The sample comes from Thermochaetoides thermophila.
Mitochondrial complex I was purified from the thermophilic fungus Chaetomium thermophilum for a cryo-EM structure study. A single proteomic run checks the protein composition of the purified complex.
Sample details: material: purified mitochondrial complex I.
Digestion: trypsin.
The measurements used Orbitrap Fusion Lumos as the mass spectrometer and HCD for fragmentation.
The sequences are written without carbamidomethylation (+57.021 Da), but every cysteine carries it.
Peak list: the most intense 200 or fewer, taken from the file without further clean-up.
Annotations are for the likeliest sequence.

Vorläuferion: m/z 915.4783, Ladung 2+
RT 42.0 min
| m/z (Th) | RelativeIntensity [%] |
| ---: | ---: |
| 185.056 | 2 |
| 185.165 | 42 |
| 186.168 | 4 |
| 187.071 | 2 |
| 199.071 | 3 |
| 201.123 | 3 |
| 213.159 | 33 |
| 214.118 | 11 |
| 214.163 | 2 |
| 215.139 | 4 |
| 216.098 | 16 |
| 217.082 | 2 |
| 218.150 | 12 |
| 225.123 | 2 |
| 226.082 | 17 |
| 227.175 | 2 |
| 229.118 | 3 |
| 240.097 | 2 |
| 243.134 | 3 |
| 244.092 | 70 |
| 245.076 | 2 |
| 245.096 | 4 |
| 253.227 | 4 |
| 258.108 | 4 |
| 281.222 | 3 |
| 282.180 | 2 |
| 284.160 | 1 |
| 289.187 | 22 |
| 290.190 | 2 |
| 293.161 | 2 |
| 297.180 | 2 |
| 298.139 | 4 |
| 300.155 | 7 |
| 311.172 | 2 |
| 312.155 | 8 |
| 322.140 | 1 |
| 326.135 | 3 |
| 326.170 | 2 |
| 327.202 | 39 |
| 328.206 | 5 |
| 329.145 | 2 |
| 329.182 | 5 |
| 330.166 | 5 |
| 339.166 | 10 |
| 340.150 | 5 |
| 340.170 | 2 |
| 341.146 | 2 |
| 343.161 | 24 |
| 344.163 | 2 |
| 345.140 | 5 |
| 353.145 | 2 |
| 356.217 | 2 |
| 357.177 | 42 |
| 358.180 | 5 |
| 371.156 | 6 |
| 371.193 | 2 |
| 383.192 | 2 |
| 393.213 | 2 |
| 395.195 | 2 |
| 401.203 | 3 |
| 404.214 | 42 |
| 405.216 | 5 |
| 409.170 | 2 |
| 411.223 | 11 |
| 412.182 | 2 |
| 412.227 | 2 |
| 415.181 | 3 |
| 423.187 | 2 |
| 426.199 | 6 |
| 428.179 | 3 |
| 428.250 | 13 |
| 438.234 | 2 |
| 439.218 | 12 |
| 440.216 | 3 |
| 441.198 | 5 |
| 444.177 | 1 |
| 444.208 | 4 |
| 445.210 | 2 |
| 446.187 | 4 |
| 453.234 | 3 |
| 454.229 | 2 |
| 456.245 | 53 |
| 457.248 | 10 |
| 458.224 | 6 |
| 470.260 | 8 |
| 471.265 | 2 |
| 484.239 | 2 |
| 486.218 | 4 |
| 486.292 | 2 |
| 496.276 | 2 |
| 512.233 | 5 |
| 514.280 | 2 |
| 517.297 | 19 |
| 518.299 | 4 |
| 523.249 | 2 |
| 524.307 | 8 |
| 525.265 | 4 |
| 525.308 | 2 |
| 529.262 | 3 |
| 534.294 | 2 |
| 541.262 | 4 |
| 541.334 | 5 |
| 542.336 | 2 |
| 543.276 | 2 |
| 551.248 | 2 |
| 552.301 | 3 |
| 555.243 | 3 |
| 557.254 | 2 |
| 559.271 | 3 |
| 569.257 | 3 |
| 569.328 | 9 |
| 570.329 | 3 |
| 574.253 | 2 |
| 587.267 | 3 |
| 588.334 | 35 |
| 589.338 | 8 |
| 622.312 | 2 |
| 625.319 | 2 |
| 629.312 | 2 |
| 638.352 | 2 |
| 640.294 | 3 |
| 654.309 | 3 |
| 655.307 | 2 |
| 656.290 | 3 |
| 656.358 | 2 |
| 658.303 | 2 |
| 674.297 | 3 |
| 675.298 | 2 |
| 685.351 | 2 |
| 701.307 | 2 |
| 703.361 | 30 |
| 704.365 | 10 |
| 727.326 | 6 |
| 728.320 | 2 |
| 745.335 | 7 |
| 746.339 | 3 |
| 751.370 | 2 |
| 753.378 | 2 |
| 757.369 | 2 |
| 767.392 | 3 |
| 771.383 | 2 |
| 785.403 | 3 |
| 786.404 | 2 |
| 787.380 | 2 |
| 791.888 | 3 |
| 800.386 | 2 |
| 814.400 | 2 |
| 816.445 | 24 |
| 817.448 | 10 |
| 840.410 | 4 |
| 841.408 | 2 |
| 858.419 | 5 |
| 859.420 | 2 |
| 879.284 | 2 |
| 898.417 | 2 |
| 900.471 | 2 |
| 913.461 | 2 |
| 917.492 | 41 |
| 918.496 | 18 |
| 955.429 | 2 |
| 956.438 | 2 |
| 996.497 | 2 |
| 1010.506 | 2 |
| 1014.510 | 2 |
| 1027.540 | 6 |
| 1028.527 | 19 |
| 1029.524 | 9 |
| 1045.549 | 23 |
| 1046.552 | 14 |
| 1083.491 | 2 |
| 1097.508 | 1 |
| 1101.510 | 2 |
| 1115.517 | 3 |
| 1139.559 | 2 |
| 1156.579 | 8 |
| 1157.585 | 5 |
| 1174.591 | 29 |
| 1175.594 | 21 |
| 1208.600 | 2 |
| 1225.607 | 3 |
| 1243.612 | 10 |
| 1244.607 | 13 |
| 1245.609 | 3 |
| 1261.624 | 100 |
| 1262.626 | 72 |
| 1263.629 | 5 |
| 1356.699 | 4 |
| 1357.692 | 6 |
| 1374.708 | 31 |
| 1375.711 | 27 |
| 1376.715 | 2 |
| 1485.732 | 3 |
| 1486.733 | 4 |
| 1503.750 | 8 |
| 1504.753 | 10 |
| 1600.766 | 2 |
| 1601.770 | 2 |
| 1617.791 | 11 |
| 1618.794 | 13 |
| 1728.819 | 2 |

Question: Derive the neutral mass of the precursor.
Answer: The m/z less the proton mass (1.00728), all multiplied by 2, is 1828.942 Da.

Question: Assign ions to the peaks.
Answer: {"218.150": "y2 +AK", "289.187": "y3 +A", "404.214": "y4 +D", "517.297": "y5 +I", "588.334": "y6 +A", "703.361": "y7 +D", "816.445": "y8 +L", "917.492": "y9 +T", "1045.549": "y10 +Q", "1174.591": "y11 +E", "1261.624": "y12 +S", "1374.708": "y13 +L", "1503.750": "y14 +E", "1617.791": "y15 +N", "213.159": "b2 +IV", "327.202": "b3 +N", "456.245": "b4 +E", "569.328": "b5 +L", "656.358": "b6 +S", "785.403": "b7 +E", "913.461": "b8 +Q", "1014.510": "b9 +T", "201.123": "y2-NH3", "685.351": "y7-H2O", "900.471": "y9-NH3", "1027.540": "y10-H2O", "1028.527": "y10-NH3", "1156.579": "y11-H2O", "1243.612": "y12-H2O", "1244.607": "y12-NH3", "622.312": "y12-H2O++", "1356.699": "y13-H2O", "1357.692": "y13-NH3", "1485.732": "y14-H2O", "1486.733": "y14-NH3", "1600.766": "y15-NH3", "438.234": "b4-H2O", "439.218": "b4-NH3", "552.301": "b5-NH3", "638.352": "b6-H2O", "767.392": "b7-H2O", "996.497": "b9-H2O", "185.165": "a2", "428.250": "a4", "541.334": "a5", "187.071": "internal-DA", "199.071": "internal-SE-H2O", "214.118": "internal-VN", "215.139": "internal-TL", "216.098": "internal-NE-CO", "217.082": "internal-SE", "225.123": "internal-EL-H2O", "226.082": "internal-NE-H2O", "229.118": "internal-LD", "240.097": "internal-EQ-H2O", "243.134": "internal-EL", "244.092": "internal-NE", "258.108": "internal-EQ", "300.155": "internal-LDA", "312.155": "internal-ELS-H2O", "330.166": "internal-ELS", "339.166": "internal-NEL-H2O", "343.161": "internal-VNE", "345.140": "internal-SEQ", "357.177": "internal-NEL", "371.193": "internal-AIDA", "401.203": "internal-TLDA", "415.181": "internal-DAID", "444.208": "internal-NELS", "446.187": "internal-SEQT", "458.224": "internal-LSEQ", "186.168": "a2 iso1", "214.163": "b2 iso1", "245.096": "internal-NE iso1", "290.190": "y3 iso1", "328.206": "b3 iso1", "340.170": "internal-NEL-H2O iso1", "344.163": "internal-VNE iso1", "358.180": "internal-NEL iso1", "405.216": "y4 iso1", "445.210": "internal-NELS iso1", "457.248": "b4 iso1", "518.299": "y5 iso1", "542.336": "a5 iso1", "570.329": "b5 iso1", "589.338": "y6 iso1", "704.365": "y7 iso1", "786.404": "b7 iso1", "817.448": "y8 iso1", "918.496": "y9 iso1", "1029.524": "y10-NH3 iso1", "1046.552": "y10 iso1", "1157.585": "y11-H2O iso1", "1175.594": "y11 iso1", "1245.609": "y12-NH3 iso1", "1262.626": "y12 iso1", "1263.629": "y12 iso2", "1375.711": "y13 iso1", "1376.715": "y13 iso2", "1504.753": "y14 iso1", "1601.770": "y15-NH3 iso1", "1618.794": "y15 iso1"}

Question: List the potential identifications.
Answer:
1) IVNELSEQTLDAIDAAK (99%)

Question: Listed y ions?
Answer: y2, y3, y4, y5, y6, y7, y8, y9, y10, y11, y12, y13, y14 and y15.